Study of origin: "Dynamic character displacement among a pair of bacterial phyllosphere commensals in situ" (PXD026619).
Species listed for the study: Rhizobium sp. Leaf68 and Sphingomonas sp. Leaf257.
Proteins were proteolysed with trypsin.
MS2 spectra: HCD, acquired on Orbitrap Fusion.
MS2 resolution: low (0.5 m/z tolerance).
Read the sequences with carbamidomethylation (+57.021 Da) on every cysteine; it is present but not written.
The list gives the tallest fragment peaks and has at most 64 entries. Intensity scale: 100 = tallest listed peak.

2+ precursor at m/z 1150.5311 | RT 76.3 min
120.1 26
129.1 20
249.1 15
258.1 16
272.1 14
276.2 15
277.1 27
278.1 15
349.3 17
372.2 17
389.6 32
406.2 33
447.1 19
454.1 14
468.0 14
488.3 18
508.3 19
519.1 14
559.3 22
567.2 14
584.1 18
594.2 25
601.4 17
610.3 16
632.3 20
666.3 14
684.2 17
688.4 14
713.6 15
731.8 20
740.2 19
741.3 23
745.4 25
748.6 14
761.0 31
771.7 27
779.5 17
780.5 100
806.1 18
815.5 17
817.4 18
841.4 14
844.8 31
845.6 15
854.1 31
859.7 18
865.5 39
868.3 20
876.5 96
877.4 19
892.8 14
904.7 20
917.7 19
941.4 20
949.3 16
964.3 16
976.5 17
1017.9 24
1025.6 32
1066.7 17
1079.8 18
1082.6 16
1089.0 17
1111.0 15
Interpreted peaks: 276.2 -> y2; 488.3 -> y4; 779.5 -> y7; 876.5 -> y8; 731.8 -> y14++; 780.5 -> y15++; 854.1 -> y16++; 277.1 -> b2; 406.2 -> b3; 594.2 -> b5; 741.3 -> b6; 129.1 -> y1-H2O; 249.1 -> a2; 877.4 -> y8 M+1
Possible identities:
  FEEMGFPEGSNAQPGAYVIEK, confident
Elemental formula: C103H150N24O34S
Theoretical neutral mass: 2299.0467 Da
Observed mass: 2299.048 Da
Order taken from the database: F1-E2, M4-G5, E8-Q13, G15-Y17, V18-I19, E20-K21